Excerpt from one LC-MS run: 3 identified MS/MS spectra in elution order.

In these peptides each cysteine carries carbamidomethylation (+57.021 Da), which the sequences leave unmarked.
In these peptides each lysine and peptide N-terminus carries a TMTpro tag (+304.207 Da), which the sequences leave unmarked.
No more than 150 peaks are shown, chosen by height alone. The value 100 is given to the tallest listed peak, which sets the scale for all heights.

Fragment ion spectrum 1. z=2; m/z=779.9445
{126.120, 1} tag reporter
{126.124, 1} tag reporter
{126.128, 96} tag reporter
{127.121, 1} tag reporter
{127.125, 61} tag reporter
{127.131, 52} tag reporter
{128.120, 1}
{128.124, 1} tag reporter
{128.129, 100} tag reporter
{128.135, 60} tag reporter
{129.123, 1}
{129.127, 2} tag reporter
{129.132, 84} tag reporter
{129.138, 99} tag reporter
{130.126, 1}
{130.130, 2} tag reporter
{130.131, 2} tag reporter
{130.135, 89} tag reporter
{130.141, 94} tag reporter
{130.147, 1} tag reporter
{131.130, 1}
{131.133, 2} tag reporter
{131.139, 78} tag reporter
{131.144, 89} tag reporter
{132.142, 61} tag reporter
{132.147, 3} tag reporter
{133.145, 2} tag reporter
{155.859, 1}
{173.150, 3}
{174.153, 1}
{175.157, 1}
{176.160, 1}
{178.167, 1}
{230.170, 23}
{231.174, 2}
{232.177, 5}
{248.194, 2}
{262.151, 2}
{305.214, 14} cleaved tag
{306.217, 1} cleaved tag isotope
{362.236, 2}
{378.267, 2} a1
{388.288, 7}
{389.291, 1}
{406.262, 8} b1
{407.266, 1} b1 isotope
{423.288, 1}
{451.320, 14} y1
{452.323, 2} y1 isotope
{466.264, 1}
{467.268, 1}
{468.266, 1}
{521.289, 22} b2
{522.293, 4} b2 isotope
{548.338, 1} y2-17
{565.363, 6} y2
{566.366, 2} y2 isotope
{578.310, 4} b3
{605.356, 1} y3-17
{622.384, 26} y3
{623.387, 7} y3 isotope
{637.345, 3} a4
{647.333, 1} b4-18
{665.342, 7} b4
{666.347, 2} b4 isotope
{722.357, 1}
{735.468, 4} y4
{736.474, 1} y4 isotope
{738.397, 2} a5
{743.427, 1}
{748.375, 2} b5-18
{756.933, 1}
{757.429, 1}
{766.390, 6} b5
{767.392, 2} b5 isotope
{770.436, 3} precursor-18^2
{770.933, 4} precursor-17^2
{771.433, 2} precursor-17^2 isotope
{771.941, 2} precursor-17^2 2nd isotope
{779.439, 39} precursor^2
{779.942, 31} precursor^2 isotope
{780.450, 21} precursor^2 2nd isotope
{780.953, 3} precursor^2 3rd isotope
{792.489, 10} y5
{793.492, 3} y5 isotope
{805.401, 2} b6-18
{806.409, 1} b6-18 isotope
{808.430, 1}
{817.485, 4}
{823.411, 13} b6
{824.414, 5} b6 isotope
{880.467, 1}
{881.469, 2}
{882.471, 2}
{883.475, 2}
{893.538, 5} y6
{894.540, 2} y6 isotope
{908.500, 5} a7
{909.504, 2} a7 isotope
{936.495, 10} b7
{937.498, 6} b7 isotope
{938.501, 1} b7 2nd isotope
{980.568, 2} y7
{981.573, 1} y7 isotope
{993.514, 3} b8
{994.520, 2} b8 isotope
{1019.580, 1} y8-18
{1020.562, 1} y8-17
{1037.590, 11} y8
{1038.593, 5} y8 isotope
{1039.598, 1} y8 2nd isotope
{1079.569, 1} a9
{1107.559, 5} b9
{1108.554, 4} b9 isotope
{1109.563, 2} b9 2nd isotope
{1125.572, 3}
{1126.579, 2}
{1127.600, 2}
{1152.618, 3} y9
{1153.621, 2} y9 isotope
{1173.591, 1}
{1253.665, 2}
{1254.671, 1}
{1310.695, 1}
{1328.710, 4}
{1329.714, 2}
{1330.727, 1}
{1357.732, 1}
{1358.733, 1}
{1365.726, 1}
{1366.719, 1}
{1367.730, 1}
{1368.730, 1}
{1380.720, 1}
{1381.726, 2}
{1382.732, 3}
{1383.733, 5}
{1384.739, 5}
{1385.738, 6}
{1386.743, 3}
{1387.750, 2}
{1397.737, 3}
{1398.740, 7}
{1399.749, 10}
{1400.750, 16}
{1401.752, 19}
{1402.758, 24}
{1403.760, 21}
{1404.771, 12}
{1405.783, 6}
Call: TDGSTGIGNK as its M+1 isotope
Estimated confidence: 0.99
Bonds covered: 9 of 9 | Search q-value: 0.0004 | Protein's organism: Arabidopsis thaliana

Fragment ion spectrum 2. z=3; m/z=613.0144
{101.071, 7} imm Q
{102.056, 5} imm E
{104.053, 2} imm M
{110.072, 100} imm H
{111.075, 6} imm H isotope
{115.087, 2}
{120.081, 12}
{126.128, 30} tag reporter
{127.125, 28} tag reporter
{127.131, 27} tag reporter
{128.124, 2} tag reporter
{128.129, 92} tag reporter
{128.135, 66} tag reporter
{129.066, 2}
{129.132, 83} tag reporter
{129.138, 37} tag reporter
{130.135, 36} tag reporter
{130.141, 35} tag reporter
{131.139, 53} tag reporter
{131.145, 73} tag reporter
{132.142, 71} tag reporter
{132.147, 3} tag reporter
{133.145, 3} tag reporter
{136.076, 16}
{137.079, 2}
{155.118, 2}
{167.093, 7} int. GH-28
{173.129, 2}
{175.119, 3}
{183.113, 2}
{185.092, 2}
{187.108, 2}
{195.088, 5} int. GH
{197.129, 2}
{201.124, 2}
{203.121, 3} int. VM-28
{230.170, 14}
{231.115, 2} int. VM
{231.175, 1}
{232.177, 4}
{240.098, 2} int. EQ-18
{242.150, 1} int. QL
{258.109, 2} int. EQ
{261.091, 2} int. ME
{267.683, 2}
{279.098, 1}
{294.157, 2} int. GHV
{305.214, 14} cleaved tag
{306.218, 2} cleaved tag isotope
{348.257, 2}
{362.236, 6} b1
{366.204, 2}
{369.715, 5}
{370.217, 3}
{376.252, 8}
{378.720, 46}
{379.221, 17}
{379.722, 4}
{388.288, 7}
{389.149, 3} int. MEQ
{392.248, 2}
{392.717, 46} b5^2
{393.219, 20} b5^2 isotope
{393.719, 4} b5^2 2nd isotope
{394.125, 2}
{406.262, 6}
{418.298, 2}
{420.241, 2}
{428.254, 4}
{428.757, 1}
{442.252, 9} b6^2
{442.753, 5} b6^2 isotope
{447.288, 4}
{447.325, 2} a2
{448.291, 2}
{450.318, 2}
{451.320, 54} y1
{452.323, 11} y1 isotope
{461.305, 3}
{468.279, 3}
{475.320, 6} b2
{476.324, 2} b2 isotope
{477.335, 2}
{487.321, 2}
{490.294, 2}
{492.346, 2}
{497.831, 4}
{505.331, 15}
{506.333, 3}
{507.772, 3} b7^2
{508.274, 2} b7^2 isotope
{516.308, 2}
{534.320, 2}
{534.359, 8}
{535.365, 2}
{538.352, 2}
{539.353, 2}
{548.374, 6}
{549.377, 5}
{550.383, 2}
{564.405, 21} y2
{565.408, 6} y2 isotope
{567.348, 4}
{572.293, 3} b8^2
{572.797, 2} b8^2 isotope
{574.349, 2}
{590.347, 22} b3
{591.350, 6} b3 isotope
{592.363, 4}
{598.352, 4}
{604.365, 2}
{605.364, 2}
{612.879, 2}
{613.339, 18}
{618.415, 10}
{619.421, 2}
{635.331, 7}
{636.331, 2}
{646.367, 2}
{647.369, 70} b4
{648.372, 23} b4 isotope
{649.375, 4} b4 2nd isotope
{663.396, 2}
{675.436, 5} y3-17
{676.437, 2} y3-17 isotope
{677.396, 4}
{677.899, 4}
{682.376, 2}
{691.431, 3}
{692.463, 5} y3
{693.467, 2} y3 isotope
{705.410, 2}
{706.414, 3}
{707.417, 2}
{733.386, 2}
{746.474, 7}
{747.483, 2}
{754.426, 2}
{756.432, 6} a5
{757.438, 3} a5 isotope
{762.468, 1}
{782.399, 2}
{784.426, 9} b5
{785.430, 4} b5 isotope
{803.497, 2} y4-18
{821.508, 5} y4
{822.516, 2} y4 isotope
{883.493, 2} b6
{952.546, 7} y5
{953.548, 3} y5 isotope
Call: GLDGHVMEQLK as its M+2 isotope
Estimated confidence: 0.90
Bonds covered: 10 of 10 | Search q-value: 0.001

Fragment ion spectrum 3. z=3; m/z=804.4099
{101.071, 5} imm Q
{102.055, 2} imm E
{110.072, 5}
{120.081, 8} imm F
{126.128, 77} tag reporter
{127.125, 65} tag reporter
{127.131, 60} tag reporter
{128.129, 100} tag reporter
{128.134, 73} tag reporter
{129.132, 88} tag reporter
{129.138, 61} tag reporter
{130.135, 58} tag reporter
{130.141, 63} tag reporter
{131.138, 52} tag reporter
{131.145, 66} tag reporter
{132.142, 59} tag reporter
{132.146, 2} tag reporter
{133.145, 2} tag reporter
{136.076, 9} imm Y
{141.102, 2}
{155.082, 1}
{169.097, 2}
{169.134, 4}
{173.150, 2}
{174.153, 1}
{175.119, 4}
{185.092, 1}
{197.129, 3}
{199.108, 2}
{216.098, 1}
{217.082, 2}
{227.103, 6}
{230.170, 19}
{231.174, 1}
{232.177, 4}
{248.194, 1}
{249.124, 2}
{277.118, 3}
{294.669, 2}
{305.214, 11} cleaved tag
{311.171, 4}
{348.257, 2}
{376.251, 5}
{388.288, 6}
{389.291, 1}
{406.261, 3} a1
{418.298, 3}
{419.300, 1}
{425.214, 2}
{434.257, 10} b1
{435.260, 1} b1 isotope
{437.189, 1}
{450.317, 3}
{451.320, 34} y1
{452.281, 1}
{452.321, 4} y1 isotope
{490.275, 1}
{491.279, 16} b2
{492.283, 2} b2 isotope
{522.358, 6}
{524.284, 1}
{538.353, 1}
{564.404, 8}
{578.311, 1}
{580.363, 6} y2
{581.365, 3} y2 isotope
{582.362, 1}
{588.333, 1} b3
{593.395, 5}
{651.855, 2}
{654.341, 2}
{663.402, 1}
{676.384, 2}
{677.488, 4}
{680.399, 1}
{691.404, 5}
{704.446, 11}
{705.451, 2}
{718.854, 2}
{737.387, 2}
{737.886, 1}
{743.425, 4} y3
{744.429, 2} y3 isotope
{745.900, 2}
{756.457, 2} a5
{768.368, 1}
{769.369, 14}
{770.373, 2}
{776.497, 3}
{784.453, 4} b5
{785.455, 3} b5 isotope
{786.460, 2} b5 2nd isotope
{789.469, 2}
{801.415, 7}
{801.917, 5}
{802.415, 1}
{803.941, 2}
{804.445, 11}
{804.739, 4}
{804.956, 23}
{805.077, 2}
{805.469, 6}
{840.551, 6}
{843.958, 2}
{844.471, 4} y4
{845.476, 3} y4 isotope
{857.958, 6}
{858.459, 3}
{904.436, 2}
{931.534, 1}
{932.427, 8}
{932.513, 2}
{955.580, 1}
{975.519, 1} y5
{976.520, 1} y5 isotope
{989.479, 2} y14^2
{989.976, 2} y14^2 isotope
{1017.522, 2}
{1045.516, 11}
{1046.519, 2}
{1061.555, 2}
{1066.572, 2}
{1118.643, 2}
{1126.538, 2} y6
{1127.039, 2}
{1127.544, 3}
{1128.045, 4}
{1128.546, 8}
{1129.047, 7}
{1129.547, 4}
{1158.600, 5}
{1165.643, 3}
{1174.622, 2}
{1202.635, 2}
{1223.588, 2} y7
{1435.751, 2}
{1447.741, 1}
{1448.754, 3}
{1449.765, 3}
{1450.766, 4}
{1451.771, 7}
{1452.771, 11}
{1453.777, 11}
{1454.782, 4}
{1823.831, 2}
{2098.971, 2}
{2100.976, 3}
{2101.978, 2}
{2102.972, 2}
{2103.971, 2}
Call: EGPPVFEQPEMTYEK, carrying a sodium ion in place of a proton (+21.982 Da) at an undetermined site
Estimated confidence: 0.90

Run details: Source organism: Arabidopsis thaliana. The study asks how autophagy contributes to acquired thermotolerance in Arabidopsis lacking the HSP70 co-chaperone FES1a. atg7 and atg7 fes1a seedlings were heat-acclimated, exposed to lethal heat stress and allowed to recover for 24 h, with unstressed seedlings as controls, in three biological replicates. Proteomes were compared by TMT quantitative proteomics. The protein sample was treated with trypsin for digestion. Precursors were fragmented using HCD; instrument: Q Exactive HF.